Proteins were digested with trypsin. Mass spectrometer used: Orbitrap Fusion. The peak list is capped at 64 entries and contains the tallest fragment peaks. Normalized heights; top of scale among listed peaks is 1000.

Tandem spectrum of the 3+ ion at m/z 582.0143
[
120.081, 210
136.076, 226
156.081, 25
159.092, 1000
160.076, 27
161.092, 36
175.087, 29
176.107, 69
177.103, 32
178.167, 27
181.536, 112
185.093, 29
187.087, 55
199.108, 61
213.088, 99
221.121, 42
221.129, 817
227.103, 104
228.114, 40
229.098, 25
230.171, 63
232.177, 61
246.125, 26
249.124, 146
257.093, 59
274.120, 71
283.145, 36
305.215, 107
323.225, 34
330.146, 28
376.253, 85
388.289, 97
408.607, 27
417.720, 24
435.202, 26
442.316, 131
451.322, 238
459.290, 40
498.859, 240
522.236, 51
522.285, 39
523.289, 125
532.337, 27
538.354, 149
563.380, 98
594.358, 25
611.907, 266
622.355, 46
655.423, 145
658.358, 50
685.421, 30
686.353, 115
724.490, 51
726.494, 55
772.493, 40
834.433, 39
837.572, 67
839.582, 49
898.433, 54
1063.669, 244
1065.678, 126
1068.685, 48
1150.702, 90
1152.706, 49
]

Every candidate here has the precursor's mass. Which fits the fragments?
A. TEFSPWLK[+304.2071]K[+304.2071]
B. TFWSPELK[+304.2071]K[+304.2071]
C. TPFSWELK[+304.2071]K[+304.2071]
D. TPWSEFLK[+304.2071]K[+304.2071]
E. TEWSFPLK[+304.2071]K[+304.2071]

(B)

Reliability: 99%
Annotation:
451.322 y1
442.316 y2^2
498.859 y3^2
563.380 y4^2
611.907 y5^2
655.423 y6^2
249.124 b2
435.202 b3
522.236 b4
221.129 a2
185.093 int SP
199.108 int PE-28
227.103 int PE
246.125 int WS-28
274.120 int WS
772.493 int PELK[+304.2071]
120.081 imm. F
159.092 imm. W
305.215 intact tag